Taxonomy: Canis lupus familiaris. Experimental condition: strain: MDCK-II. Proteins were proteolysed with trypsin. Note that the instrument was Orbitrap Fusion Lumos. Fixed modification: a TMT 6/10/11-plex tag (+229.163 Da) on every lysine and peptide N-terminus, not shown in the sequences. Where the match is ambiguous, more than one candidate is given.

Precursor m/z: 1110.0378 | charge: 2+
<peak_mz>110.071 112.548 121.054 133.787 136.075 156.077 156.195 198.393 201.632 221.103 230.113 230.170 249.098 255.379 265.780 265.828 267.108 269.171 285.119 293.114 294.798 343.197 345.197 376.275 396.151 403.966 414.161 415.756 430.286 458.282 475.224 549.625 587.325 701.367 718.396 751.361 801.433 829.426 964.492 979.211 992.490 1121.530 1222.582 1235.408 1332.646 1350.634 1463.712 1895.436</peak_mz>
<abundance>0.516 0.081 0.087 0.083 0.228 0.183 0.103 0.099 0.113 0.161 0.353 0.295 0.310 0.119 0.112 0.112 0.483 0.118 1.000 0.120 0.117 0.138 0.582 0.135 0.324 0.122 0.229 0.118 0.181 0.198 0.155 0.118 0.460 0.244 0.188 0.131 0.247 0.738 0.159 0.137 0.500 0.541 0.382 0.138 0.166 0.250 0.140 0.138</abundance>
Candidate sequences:
- DIENQYETQITQIEHE	99%
Molecular formula: C92[13C]4H148N23[15N]O36
Monoisotopic mass: 2218.0593 Da
Precursor error: +0.8 ppm
Cleavages seen: 12 of 15
Protein's organism: Homo sapiens
Peptide ends: one end was not made by the enzyme
Stretches of unproven order: T11-I13, H15-E16
Peaks accounted for: [(285.119, "y2"), (829.426, "b5"), (345.197, "b1"), (1121.530, "b7"), (110.071, "immonium H"), (992.490, "b6"), (267.108, "y2-H2O"), (587.325, "b3"), (1222.582, "b8"), (230.113, "internal TQ"), (396.151, "y3-H2O"), (230.170, "whole tag"), (1350.634, "b9"), (801.433, "a5"), (701.367, "b4"), (414.161, "y3"), (136.075, "immonium Y"), (458.282, "b2"), (430.286, "a2"), (964.492, "a6"), (1463.712, "b10"), (343.197, "internal TQI"), (293.114, "internal YE")]